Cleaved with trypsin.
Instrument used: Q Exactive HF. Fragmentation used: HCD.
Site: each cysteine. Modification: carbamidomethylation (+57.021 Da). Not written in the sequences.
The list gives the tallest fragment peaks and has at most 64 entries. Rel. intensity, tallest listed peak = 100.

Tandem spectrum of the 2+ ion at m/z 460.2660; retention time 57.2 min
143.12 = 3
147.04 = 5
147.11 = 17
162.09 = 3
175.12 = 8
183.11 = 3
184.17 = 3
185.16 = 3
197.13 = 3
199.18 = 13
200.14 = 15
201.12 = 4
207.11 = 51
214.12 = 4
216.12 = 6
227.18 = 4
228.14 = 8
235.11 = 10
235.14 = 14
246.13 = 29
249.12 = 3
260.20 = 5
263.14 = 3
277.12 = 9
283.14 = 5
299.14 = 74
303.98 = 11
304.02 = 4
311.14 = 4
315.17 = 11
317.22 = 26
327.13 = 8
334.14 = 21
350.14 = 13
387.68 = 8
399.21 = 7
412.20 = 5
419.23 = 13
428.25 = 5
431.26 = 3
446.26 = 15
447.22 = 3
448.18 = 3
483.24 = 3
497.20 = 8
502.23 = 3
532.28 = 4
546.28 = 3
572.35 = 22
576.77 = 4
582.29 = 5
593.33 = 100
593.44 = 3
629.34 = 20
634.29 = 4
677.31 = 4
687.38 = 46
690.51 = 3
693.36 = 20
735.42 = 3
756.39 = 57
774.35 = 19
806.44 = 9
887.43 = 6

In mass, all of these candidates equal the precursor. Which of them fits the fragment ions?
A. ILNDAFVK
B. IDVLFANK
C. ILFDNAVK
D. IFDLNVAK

The answer is C.

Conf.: 99%
Ion assignments: 756.39 is b7-NH3+, 317.22 is y3+, 693.36 is y6+, 147.11 is y1+, 199.18 is a2+, 806.44 is y7+, 227.18 is b2+, 431.26 is y4+, 546.28 is y5+